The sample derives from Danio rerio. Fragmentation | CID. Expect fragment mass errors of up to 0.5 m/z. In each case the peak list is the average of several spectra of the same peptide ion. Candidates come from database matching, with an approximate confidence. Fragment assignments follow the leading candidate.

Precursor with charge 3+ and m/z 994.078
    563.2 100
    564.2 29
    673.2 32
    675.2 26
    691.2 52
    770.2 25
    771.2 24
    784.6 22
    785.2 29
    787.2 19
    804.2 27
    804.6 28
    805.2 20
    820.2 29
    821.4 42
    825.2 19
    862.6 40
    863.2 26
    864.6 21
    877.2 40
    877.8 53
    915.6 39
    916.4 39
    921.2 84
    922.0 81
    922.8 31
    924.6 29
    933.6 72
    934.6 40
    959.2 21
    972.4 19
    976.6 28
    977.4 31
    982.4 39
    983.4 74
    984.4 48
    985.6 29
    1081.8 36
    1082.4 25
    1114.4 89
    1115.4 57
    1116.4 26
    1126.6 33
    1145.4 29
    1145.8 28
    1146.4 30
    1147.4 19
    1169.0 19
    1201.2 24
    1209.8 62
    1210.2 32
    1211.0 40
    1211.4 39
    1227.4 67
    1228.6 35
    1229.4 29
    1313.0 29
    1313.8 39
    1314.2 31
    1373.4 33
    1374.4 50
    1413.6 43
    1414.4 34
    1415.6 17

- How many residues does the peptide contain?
  Peptide length = 23 residues.

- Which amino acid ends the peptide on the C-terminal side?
  R, that is, arginine.

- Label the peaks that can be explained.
  563.2 (y4), 691.2 (y5 +Q), 820.2 (y6 +E), 983.4 (y7 +Y), 1114.4 (y8 +M), 1227.4 (y9 +L), 1413.6 (y10 +W), 804.6 (y12++ +GH), 977.4 (y15++ +VMD), 1169.0 (y18++ +SC(cam)H), 1373.4 (b11), 784.6 (b13++ +GH), 877.8 (b14++ +W), 1145.4 (b18++), 1209.8 (b19++ +Q), 863.2 (a7), 1313.0 (y20++ or b21-H2O++), 984.4 (y7 isotope), 1115.4 (y8 isotope), 1228.6 (y9 isotope), 1414.4 (y10 isotope)

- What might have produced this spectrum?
  MSHC(cam)QSC(cam)HVMDGHWLMYEQPQYR - confident, 99%

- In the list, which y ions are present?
  y4, y5, y6, y7, y8, y9, y10, y12, y15 and y18.

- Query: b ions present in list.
  b11, b13, b14, b18 and b19.

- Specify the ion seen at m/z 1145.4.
  That's b18++ at m/z 1145.4, in other words the first 18 residues (MSHCQSCHVMDGHWLMYE), charge 2+.

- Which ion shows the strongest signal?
  You are looking at y4 at m/z 563.2, which corresponds to the last 4 residues (PQYR), charge 1+.